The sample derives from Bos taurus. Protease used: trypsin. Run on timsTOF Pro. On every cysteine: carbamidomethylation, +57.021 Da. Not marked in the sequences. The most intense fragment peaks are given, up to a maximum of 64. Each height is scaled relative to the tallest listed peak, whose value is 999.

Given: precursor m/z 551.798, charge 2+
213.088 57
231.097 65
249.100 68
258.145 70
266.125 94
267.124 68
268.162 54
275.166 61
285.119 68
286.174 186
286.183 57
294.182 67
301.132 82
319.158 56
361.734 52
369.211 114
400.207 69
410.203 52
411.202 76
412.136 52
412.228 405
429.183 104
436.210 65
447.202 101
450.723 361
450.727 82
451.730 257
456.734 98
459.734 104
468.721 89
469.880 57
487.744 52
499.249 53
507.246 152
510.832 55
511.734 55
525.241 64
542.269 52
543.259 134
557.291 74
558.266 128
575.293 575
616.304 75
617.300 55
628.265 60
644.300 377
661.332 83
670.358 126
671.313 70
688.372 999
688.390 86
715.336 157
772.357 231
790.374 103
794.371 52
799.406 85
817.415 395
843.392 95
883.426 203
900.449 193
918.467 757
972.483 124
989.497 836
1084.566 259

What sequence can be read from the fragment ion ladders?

The precursor appears at m/z 551.798 with charge 2+; its neutral mass is 1101.581 Da.

From a start of water plus a proton (19.018), the y ions read from the C-terminal end:
y 412.228: +393.210 = residues left unassigned
y 575.293: +163.065 = Y
y 688.372: +113.079 = L/I
y 817.415: +129.043 = E
y 918.467: +101.052 = T
y 989.497: +71.030 = A
Last y -> MH+ (whole peptide): 113.09 = L/I

Together the steps give LATELY{393.210}, with each open stretch written as its mass. L = Leu or Ile.

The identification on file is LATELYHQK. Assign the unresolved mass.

393.210 Da is HQK, whose residues add up to 393.212.
Total: 1101.582 Da calculated, 1101.581 Da from the precursor.

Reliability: very high, 99%
Ions assigned:
y_5: 688.37
y_8: 989.50
y_7: 918.47
y_4: 575.29
y_3: 412.23
y_6: 817.42
y_7-H2O: 900.45
b_3: 286.17
y_4-NH3: 558.27
y_7++: 459.73
internal YHQ: 429.18
internal HQ: 266.13
y_6-H2O: 799.41
y_7-H2O++: 450.73
y_2-NH3: 258.15
y_6-H2O++: 400.21
internal TE: 231.10
internal TE-H2O: 213.09
b_3-H2O: 268.16
internal LYHQ: 542.27